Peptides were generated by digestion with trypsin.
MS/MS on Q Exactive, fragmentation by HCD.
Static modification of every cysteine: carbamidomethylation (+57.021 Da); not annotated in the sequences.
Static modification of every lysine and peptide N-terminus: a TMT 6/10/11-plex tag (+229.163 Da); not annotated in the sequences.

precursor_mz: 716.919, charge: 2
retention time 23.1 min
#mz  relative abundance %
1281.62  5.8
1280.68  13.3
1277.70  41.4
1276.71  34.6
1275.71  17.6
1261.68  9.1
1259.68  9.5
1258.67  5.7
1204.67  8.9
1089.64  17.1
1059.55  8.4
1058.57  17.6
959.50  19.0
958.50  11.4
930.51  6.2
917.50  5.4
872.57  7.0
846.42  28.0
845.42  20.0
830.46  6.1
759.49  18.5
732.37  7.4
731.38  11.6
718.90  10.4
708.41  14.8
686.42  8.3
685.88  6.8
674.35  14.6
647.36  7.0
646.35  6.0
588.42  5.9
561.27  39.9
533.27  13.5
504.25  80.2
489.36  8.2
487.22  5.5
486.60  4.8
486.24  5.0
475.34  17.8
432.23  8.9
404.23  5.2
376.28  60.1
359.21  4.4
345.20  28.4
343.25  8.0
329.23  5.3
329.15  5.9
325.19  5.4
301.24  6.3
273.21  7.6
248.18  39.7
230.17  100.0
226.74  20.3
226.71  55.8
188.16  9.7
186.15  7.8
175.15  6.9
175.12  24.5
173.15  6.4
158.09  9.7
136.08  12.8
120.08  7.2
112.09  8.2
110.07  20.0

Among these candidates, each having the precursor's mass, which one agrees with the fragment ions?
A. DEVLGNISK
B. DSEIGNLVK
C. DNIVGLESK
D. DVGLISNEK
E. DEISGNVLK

Pick B, DSEIGNLVK. b and y ions with a match: 2 for A, 12 for B, 2 for C, 2 for D and 8 for E.

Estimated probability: 0.99
Assigned peaks: 230.17 [tag ion], 345.20 [b1+], 376.28 [y1+], 404.23 [a2+], 432.23 [b2+], 475.34 [y2+], 533.27 [a3+], 561.27 [b3+], 588.42 [y3+], 674.35 [b4+], 708.41 [precursor-NH3++], 731.38 [b5+], 759.49 [y5+], 845.42 [b6+], 872.57 [y6+], 930.51 [a7+], 958.50 [b7+]